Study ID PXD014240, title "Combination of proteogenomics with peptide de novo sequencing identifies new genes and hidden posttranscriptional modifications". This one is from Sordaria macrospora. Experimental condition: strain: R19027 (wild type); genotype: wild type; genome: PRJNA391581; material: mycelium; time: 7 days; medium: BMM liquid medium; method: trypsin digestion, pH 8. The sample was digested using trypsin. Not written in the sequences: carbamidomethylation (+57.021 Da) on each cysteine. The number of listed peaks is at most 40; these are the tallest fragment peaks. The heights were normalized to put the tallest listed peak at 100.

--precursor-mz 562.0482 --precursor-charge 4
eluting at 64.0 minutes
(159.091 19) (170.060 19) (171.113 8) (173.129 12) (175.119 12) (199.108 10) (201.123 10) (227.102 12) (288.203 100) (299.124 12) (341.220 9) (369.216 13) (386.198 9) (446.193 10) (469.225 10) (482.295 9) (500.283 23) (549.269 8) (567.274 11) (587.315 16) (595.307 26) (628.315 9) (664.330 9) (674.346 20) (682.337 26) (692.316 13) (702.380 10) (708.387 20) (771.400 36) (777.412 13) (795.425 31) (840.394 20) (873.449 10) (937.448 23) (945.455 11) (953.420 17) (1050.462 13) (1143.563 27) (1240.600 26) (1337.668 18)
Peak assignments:
ion	m/z
y1 +R	175.119
y2 +I	288.203
y4 +PD	500.283
y5 +S	587.315
y6 +S	674.346
y7 +P	771.400
y9 +SS	945.455
y11 +PT	1143.563
y13 +PP	1337.668
b2 +LS	201.123
b7	682.337
b8 +I	795.425
b7-H2O	664.330
b8-H2O	777.412
a2	173.129
GI internal	171.113
PT internal	199.108
PE internal	227.102
PTGI internal	369.216
PTGIL internal	482.295
PPPTSS internal	567.274
PEPTGI internal	595.307
Peptide: LSPEPTGILPPPTSSPSSPDIR
How sure: 99%
Other possibilities: n/a
Modifications: none; Chemical formula: C99H161N25O34; Calculated mass: 2244.1638 Da; Share of listed intensity explained: 64%; Backbone bonds with an ion: 12 of 21; Protein match: BTB domain-containing protein (SMACR_07310, A0A8S8ZHR1); Protein's organism: Sordaria macrospora; Residues the ladder does not order: L1-S2, P3-G7, P12-T13, P19-D20